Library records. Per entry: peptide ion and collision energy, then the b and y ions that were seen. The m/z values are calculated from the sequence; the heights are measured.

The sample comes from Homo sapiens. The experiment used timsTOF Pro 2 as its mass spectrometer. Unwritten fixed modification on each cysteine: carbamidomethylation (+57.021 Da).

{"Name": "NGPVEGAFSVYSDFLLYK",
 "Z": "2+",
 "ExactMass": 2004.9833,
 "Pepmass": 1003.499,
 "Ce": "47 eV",
 "mz": [310.1761, 368.1928, 423.2602, 497.2354, 536.3442, 554.2569, 625.2940, 683.4127, 772.3624, 798.4396, 859.3945, 885.4716, 958.4629, 1048.5350, 1121.5262, 1147.6034, 1234.6354, 1323.5852, 1381.7039, 1452.7410, 1509.7625, 1638.8051],
 "rel_int": [0.58, 0.65, 0.88, 0.98, 0.93, 0.59, 0.63, 0.55, 0.85, 0.48, 0.24, 0.82, 0.50, 1.00, 0.09, 0.52, 0.39, 0.44, 0.44, 0.41, 0.28, 0.56],
 "ann": ["y2", "b4", "y3", "b5", "y4", "b6", "b7", "y5", "b8", "y6", "b9", "y7", "b10", "y8", "b11", "y9", "y10", "b13", "y11", "y12", "y13", "y14"]}

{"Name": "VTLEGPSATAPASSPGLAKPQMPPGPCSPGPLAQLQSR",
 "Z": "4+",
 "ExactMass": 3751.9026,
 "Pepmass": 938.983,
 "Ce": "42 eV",
 "mz": [443.2500, 503.2936, 533.8038, 702.3893, 755.3934, 831.4250, 856.4411, 912.5261, 927.4782, 1066.6003, 1073.5485, 1153.6324, 1172.1042, 1194.1198, 1242.6461],
 "rel_int": [1.00, 0.54, 0.74, 0.66, 0.58, 0.49, 0.29, 0.51, 0.28, 0.35, 0.47, 0.06, 0.37, 0.34, 0.43],
 "ann": ["b4", "y4", "y10++", "y6", "b8", "y16++", "b9", "y8", "b10", "y10", "y20++", "y11", "b25++", "y23++", "y24++"]}

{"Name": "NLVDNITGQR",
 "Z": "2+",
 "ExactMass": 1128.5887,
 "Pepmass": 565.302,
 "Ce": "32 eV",
 "mz": [228.1343, 303.1775, 327.2027, 360.1990, 442.2296, 461.2467, 556.2725, 574.3307, 669.3566, 688.3737, 770.4043, 803.4006, 827.4258, 902.4690, 1015.5531],
 "rel_int": [0.04, 0.02, 0.02, 0.04, 0.03, 0.07, 0.04, 0.02, 0.04, 0.32, 0.01, 1.00, 0.03, 0.94, 0.04],
 "ann": ["b2", "y2", "b3", "y3", "b4", "y4", "b5", "y5", "b6", "y6", "b7", "y7", "b8", "y8", "y9"]}

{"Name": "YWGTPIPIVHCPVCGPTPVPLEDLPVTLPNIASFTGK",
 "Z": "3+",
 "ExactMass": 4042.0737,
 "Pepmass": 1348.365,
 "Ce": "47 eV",
 "mz": [508.2191, 610.3195, 729.4218, 934.4993, 956.5250, 968.4659, 1027.5612, 1047.5834, 1054.5856, 1066.5265, 1164.6200, 1344.7522],
 "rel_int": [0.85, 0.79, 1.00, 0.25, 0.57, 0.68, 0.09, 0.69, 0.72, 0.21, 0.43, 0.77],
 "ann": ["b4", "y6", "y14++", "y9", "y18++", "b17++", "b9", "y10", "y20++", "b19++", "b10", "y13"]}

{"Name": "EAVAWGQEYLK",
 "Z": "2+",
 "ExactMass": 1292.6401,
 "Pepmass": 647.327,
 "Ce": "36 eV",
 "mz": [260.1969, 300.1554, 371.1925, 423.2602, 552.3028, 557.2719, 614.2933, 680.3614, 737.3828, 923.4622, 994.4993, 1093.5676, 1147.5419, 1164.6047],
 "rel_int": [0.43, 0.50, 0.50, 1.00, 0.39, 0.42, 0.46, 0.11, 0.86, 0.64, 0.99, 0.40, 0.34, 0.23],
 "ann": ["y2", "b3", "b4", "y3", "y4", "b5", "b6", "y5", "y6", "y7", "y8", "y9", "b10", "y10"]}

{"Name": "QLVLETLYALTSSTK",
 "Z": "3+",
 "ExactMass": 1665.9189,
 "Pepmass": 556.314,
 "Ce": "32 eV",
 "mz": [341.2183, 523.2722, 583.3450, 636.3563, 684.3926, 707.3934, 797.4767, 870.4567, 983.5408, 1213.6311],
 "rel_int": [0.75, 0.46, 0.37, 0.52, 0.56, 1.00, 0.51, 0.81, 0.44, 0.53],
 "ann": ["b3", "y5", "b5", "y6", "b6", "y7", "b7", "y8", "y9", "y11"]}

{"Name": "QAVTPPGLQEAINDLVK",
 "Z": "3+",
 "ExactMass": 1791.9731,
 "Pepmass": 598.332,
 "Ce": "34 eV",
 "mz": [400.2191, 497.2718, 588.3351, 651.3461, 701.4192, 764.4301, 772.4564, 901.4989, 1029.5575],
 "rel_int": [0.95, 0.64, 0.79, 1.00, 0.45, 0.95, 0.69, 0.32, 0.13],
 "ann": ["b4", "b5", "y5", "b7", "y6", "b8", "y7", "y8", "y9"]}

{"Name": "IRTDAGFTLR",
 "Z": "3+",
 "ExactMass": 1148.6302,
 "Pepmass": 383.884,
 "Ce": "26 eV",
 "mz": [279.1557, 288.2030, 371.2401, 389.2507, 486.2671, 536.3191, 593.3406, 614.3256],
 "rel_int": [0.46, 0.53, 1.00, 0.90, 0.77, 0.74, 0.69, 0.62],
 "ann": ["b5++", "y2", "b3", "y3", "b4", "y4", "y5", "b6"]}

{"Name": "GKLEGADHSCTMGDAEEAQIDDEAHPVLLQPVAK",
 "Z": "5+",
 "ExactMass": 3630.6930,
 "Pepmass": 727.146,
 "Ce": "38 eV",
 "mz": [414.2711, 528.2324, 551.3426, 651.3824, 655.4138, 671.3359, 672.7872, 730.3007, 765.8192, 766.4094, 768.4978, 808.3948, 822.9514, 830.3405, 867.5662, 886.9807, 894.8618, 922.4993, 964.6190, 994.4097, 1055.4575, 1156.5051, 1172.7150, 1287.5457],
 "rel_int": [0.59, 0.25, 0.15, 0.79, 0.37, 0.14, 0.70, 0.64, 1.00, 0.36, 0.50, 0.37, 0.68, 0.63, 0.28, 0.45, 0.80, 0.59, 0.60, 0.54, 0.59, 0.33, 0.45, 0.36],
 "ann": ["y4", "b10++", "y10++", "y12++", "y6", "b7", "b13++", "b14++", "b15++", "y14++", "y7", "b8", "y15++", "b16++", "y8", "y16++", "b17++", "y17++", "y9", "b19++", "b10", "b11", "y11", "b12"]}

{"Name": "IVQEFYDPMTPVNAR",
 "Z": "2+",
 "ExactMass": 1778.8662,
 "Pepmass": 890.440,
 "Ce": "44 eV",
 "mz": [213.1598, 246.1561, 341.2183, 360.1990, 459.2674, 470.2609, 556.3202, 617.3293, 657.3679, 780.3926, 788.4083, 885.4611, 895.4196, 1000.4880, 1163.5514, 1224.5605, 1310.6198, 1321.6133, 1420.6818, 1439.6624],
 "rel_int": [0.22, 0.15, 0.36, 0.02, 0.16, 0.28, 0.55, 0.50, 0.45, 0.22, 0.13, 1.00, 0.35, 0.27, 0.44, 0.08, 0.31, 0.02, 0.10, 0.13],
 "ann": ["b2", "y2", "b3", "y3", "y4", "b4", "y5", "b5", "y6", "b6", "y7", "y8", "b7", "y9", "y10", "b10", "y11", "b11", "b12", "y12"]}

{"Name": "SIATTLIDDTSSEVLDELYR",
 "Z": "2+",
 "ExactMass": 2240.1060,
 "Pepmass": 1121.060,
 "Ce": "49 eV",
 "mz": [272.1605, 338.1823, 373.2082, 451.2664, 474.2558, 580.3090, 587.3399, 695.3359, 700.4240, 808.4199, 815.4509, 907.4883, 930.4778, 1031.5255, 1036.5310, 1118.5576, 1123.5630, 1205.5896, 1210.5950, 1311.6427, 1334.6322, 1426.6697, 1541.6965, 1654.7806],
 "rel_int": [0.81, 0.59, 0.70, 0.95, 0.55, 0.74, 0.53, 0.50, 0.65, 0.52, 0.42, 0.47, 0.10, 0.88, 0.68, 0.42, 0.70, 1.00, 0.52, 0.30, 0.40, 0.67, 0.49, 0.59],
 "ann": ["b3", "y2", "b4", "y3", "b5", "y4", "b6", "y5", "b7", "y6", "b8", "y7", "b9", "b10", "y8", "b11", "y9", "b12", "y10", "y11", "b13", "y12", "y13", "y14"]}

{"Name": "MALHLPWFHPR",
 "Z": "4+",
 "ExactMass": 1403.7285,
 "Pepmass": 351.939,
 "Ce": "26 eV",
 "mz": [272.1717, 409.2306, 420.2192, 556.2991, 742.3784, 839.4311, 952.5152],
 "rel_int": [1.00, 0.60, 0.66, 0.55, 0.48, 0.74, 0.34],
 "ann": ["y2", "y3", "y6++", "y4", "y5", "y6", "y7"]}

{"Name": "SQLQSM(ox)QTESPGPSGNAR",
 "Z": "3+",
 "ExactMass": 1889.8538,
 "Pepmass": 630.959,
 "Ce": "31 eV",
 "mz": [216.0979, 329.1819, 717.8175, 781.8468, 838.3889],
 "rel_int": [1.00, 0.72, 0.09, 0.90, 0.70],
 "ann": ["b2", "b3", "y14++", "y15++", "y16++"]}